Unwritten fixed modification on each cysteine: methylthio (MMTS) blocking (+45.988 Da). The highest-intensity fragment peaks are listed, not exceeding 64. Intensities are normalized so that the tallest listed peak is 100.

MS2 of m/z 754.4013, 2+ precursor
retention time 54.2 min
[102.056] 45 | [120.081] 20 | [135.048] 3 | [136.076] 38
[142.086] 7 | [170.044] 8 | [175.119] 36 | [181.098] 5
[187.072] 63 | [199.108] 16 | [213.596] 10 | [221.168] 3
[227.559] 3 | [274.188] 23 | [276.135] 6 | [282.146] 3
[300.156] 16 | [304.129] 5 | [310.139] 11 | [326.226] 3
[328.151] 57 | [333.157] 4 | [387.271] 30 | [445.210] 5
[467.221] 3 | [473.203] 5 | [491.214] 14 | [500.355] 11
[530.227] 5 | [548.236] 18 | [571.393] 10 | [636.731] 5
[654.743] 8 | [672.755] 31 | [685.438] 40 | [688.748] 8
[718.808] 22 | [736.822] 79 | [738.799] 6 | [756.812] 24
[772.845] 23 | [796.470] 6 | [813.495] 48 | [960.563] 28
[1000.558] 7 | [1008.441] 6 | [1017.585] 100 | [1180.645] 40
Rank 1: (fo)-LGEYGFQNALIVR
Estimated confidence: 0.90
PTMs: formylation on the N-terminus
Molecular formula: C69H106N18O20
Calculated mass: 1506.7831 Da
Error: +3.3 ppm
Fragment annotation:
m/z 1017.585: y9
m/z 187.072: internal-GE
m/z 328.151: b3
m/z 813.495: y7
m/z 102.056: immonium E
m/z 685.438: y6
m/z 1180.645: y10
m/z 136.076: immonium Y
m/z 175.119: y1
m/z 387.271: y3
m/z 960.563: y8
m/z 274.188: y2
m/z 120.081: immonium F
m/z 548.236: b5
m/z 199.108: b2
m/z 300.156: a3
m/z 491.214: b4
m/z 500.355: y4
m/z 310.139: b3-H2O
m/z 571.393: y5
m/z 1000.558: y9-NH3
m/z 142.086: b1
m/z 1008.441: b9
m/z 796.470: y7-NH3
m/z 276.135: internal-FQ
m/z 473.203: b4-H2O
m/z 530.227: b5-H2O
m/z 181.098: b2-H2O
m/z 333.157: internal-GFQ

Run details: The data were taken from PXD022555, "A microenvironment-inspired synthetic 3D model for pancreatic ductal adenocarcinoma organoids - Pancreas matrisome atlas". The sample was sourced from Mus musculus. Sample conditions: strain: C57BL/6; material: pancreas; health: normal; extract: extracellular matrix proteins. Enzyme: trypsin. Which instrument? Q Exactive HF-X.